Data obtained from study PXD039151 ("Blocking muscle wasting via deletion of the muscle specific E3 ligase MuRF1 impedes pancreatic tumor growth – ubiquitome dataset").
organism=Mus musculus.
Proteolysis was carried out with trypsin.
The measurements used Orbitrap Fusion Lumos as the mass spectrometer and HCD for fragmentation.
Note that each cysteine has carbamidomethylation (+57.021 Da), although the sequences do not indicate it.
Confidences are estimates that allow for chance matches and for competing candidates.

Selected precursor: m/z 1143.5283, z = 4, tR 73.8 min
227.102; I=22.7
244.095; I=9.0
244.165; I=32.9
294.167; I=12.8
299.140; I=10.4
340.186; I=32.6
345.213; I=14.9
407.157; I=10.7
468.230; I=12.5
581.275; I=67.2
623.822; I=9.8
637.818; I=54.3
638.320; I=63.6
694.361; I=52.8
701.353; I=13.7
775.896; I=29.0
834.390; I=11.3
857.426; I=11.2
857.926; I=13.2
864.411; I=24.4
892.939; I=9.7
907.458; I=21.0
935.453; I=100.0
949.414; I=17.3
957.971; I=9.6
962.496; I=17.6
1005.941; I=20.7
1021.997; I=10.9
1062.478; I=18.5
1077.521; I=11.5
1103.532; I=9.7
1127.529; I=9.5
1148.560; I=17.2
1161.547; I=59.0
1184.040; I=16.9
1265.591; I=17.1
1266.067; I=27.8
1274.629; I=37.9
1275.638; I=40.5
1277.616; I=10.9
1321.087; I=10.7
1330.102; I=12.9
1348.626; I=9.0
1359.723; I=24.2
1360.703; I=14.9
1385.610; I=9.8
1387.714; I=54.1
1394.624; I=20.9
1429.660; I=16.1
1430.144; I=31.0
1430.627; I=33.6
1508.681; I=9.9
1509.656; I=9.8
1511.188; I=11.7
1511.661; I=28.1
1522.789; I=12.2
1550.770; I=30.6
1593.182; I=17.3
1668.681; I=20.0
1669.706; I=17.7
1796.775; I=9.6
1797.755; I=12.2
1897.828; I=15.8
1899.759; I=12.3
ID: RHPYFYAPELLYYAEQYNEILTQCCAEADKESCLTPK [99%]
Molecular formula: C204H300N50O64S3 | Monoisotopic mass: 4570.0920 Da | Mass error: -1.7 ppm | Intensity explained: 79% | Bonds covered: 26 of 36 | From protein: Albumin (Alb, P07724) | Taxon: Mus musculus | Precursor neutral mass: 4570.084 Da | Order not shown by the fragments: R1-H2, P3-F5, P8-E9, E15-Q16, N18-E19, E31-L34, P36-K37
Matched peaks:
227.102; I=22.7 (int(PE))
244.095; I=9.0 (none)
244.165; I=32.9 (y2+)
294.167; I=12.8 (b2+)
299.140; I=10.4 (none)
340.186; I=32.6 (int(PEL))
345.213; I=14.9 (y3+)
407.157; I=10.7 (int(YNE))
468.230; I=12.5 (b7++)
581.275; I=67.2 (b9++)
623.822; I=9.8 (none)
637.818; I=54.3 (b10++)
638.320; I=63.6 (b10++ iso1)
694.361; I=52.8 (b11++)
701.353; I=13.7 (b5+)
775.896; I=29.0 (b12++)
834.390; I=11.3 (y7+)
857.426; I=11.2 (b13++)
857.926; I=13.2 (b13++ iso1)
864.411; I=24.4 (b6+)
892.939; I=9.7 (b14++)
907.458; I=21.0 (a7+)
935.453; I=100.0 (b7+)
949.414; I=17.3 (y16++)
957.971; I=9.6 (none)
962.496; I=17.6 (y8+)
1005.941; I=20.7 (y17++)
1021.997; I=10.9 (none)
1062.478; I=18.5 (y18++)
1077.521; I=11.5 (y9+)
1103.532; I=9.7 (none)
1127.529; I=9.5 (none)
1148.560; I=17.2 (y10+)
1161.547; I=59.0 (b9+)
1184.040; I=16.9 (y20++)
1265.591; I=17.1 (y21++)
1266.067; I=27.8 (none)
1274.629; I=37.9 (b10+)
1275.638; I=40.5 (b10+ iso1)
1277.616; I=10.9 (y11+)
1321.087; I=10.7 (y22-NH3++)
1330.102; I=12.9 (none)
1348.626; I=9.0 (y12+)
1359.723; I=24.2 (a11+)
1360.703; I=14.9 (none)
1385.610; I=9.8 (y23-NH3++)
1387.714; I=54.1 (b11+)
1394.624; I=20.9 (none)
1429.660; I=16.1 (y24++)
1430.144; I=31.0 (none)
1430.627; I=33.6 (none)
1508.681; I=9.9 (y13+)
1509.656; I=9.8 (none)
1511.188; I=11.7 (y25++)
1511.661; I=28.1 (none)
1522.789; I=12.2 (a12+)
1550.770; I=30.6 (b12+)
1593.182; I=17.3 (none)
1668.681; I=20.0 (y14+)
1669.706; I=17.7 (none)
1796.775; I=9.6 (y15+)
1797.755; I=12.2 (none)
1897.828; I=15.8 (y16+)
1899.759; I=12.3 (none)